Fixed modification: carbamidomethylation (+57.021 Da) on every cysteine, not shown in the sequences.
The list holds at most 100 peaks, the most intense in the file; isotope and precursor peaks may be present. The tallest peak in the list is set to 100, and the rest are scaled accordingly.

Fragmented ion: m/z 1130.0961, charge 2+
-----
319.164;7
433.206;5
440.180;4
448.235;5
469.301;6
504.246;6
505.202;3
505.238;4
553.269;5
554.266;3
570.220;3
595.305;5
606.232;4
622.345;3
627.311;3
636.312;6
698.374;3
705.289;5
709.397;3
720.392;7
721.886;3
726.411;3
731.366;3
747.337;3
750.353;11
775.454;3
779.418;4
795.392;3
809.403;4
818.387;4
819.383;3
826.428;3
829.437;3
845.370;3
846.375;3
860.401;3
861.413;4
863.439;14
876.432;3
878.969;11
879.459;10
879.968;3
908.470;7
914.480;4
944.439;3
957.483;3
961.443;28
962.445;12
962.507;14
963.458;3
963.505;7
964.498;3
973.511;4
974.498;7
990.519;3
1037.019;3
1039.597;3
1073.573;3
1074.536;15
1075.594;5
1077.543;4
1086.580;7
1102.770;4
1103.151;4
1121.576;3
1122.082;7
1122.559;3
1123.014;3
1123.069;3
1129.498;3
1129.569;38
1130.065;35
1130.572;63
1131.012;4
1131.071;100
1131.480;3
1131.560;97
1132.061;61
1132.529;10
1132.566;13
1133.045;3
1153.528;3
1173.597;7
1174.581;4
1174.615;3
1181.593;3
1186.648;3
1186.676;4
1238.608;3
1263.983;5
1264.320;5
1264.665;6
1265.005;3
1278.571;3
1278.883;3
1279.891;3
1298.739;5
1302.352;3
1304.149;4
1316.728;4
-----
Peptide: ILLENDQFIVLPDIMWDGK
Confidence: 99%
Mods: none
Matched intensity: 14%
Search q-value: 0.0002
Matched peaks: [(319.164, "y(3)"), (505.238, "y(4)"), (961.443, "y(8)"), (1074.536, "y(9)"), (1173.597, "y(10)"), (469.301, "b(4)"), (698.374, "b(6)"), (826.428, "b(7)"), (973.511, "b(8)"), (1086.580, "b(9)"), (1298.739, "b(11)"), (731.366, "y(6)-H2O"), (846.375, "y(7)-H2O"), (809.403, "b(7)-NH3"), (504.246, "DQFI internal"), (505.202, "NDQF internal"), (962.445, "y(8) isotope")]
Probably mixed in: AVFDVPEDAQIIVLNFANER/2 at m/z 1130.59, with b(4) 433.206, y(5) 636.312, y(6) 750.353, y(7) 863.439, b(9) 944.439, y(8) 962.507, y(9) 1075.594, y(11) 1316.728

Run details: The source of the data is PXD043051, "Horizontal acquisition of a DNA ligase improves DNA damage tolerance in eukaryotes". The sample was sourced from Adineta vaga. Experimental condition: material: whole animal soluble protein extract. Protein digestion was performed with trypsin. Instrument | timsTOF Pro.